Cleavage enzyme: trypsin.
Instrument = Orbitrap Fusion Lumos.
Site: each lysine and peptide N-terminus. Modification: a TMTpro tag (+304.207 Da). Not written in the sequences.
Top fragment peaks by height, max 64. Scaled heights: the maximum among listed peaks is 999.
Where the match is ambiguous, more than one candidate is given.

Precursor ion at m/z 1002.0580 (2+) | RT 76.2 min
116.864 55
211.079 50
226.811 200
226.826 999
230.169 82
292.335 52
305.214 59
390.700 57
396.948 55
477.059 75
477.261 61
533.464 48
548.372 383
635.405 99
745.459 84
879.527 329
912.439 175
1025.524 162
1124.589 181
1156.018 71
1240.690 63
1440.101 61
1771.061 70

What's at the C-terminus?
Lysine, K.

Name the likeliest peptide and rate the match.
1) GDTYGNLVPFSPK 99%

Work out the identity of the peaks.
mz,ion
305.214,intact tag
477.261,b2
548.372,y2
635.405,y3
879.527,y5
912.439,b6
1025.524,b7
1124.589,b8

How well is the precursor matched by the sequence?
Referenced to the computed m/z of 1002.0583, the error is -0.3 ppm.

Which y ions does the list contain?
y2, y3 and y5.